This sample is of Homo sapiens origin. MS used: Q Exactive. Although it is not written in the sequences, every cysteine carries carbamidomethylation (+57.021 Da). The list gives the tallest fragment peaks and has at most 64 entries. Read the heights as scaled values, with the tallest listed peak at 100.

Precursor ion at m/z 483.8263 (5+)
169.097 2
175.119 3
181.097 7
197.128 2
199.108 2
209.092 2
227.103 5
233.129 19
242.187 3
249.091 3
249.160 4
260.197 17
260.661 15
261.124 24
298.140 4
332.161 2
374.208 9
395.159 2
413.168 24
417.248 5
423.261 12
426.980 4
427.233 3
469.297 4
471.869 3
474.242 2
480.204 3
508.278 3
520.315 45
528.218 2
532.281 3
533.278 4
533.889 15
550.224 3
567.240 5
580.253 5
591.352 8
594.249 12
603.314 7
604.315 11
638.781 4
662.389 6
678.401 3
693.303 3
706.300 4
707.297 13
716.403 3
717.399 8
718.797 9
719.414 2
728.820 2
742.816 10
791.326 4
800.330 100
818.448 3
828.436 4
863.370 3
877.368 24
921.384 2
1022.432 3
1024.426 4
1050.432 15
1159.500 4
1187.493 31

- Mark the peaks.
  {"AP internal": 169.097, "PE-28 internal": 199.108, "PE-18 internal": 209.092, "PE internal": 227.103, "PY-28 internal": 233.129, "y2-18": 242.187, "y2": 260.197, "y4^2+": 260.661, "PY internal": 261.124, "PEA internal": 298.140, "APY internal": 332.161, "PYL internal": 374.208, "PEAD internal": 413.168, "y3": 423.261, "b11^3+": 471.869, "b3": 480.204, "y4": 520.315, "b13^3+": 533.889, "PEADPG internal": 567.240, "y5": 591.352, "b9^2+": 594.249, "y6": 662.389, "b5": 706.300, "b11^2+": 707.297, "y7": 719.414, "b12^2+": 742.816, "b13-18^2+": 791.326, "b13^2+": 800.330, "b15^2+": 877.368, "b7": 921.384, "a8": 1022.432, "b8": 1050.432, "a9": 1159.500, "b9": 1187.493}

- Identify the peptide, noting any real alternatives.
  YCRPESQEHPEADPGAAPYLK
Assignment confidence: 0.99

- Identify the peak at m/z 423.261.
  The ion observed at m/z 423.261 is y3. It represents the last 3 residues (YLK), charge 1+.

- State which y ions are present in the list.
  y2, y3, y4, y5, y6 and y7.

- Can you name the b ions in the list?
  b3, b5, b7, b8, b9, b11, b12, b13 and b15.

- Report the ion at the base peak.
  It is b13^2+ at m/z 800.330: the first 13 residues (YCRPESQEHPEAD), charge 2+.